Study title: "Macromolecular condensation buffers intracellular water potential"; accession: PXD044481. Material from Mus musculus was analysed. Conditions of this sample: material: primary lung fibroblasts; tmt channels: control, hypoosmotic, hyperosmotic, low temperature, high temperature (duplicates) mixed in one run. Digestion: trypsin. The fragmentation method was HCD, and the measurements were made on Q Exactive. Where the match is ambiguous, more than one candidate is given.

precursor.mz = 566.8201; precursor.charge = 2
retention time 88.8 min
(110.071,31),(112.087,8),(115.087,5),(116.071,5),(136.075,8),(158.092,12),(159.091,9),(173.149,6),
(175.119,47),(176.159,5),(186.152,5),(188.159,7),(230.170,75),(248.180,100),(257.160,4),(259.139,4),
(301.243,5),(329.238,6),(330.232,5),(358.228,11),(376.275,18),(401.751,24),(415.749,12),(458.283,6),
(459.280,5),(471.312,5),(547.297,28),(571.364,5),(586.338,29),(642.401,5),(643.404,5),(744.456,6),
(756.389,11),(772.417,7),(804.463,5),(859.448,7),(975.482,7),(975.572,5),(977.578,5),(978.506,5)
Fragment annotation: y1+ at 175.119 | y4+ at 547.297 | b1+ at 358.228 | b2+ at 471.312 | b3+ at 586.338 | b4+ at 772.417 | b5+ at 859.448 | y1-NH3+ at 158.092 | y2-NH3+ at 257.160 | a1+ at 330.232 | R-NH3 immonium at 112.087 | W immonium at 159.091 | tag ion at 230.170
Best match: [+229.1629]-QLDWSVR [0.99]
Monoisotopic mass: 1131.6239 Da | Mass error: +1.5 ppm | Intensity explained: 44% | Bond coverage: 6 of 6 | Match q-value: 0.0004